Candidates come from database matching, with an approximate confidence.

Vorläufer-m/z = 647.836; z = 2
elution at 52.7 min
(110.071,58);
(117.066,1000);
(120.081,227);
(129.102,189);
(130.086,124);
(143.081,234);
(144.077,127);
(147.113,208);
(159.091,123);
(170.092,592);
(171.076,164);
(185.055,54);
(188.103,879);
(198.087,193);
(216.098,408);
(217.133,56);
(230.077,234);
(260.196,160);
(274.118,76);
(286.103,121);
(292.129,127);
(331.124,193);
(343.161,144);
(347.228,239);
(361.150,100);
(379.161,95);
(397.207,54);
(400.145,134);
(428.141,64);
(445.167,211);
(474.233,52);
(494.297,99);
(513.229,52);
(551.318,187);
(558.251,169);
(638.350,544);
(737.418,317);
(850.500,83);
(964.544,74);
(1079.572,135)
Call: [Carbamidomethyl]-SADNLVSGFSLK
Confidence in the match: 65%
Precursor neutral mass: 1293.657 Da
Marked peaks:
- a1, 117.066
- a2, 188.103
- y6, 638.350
- b2, 216.098
- y7, 737.418
- y3, 347.228
- DN internal, 230.077
- immonium F, 120.081
- b4, 445.167
- y1, 147.113
- b2-H2O, 198.087
- b3, 331.124
- y1-H2O, 129.102
- y5, 551.318
- b5, 558.251
- y2, 260.196
- DNL internal, 343.161
- y10, 1079.572
- SGF internal, 292.129
- y1-NH3, 130.086
- y4, 494.297
- SGFS internal, 379.161
- y8, 850.500
- SGF-H2O internal, 274.118
- y9, 964.544
- b4-NH3, 428.141

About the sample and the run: Sample: Mus musculus. The digestion used trypsin. Recorded on Q Exactive.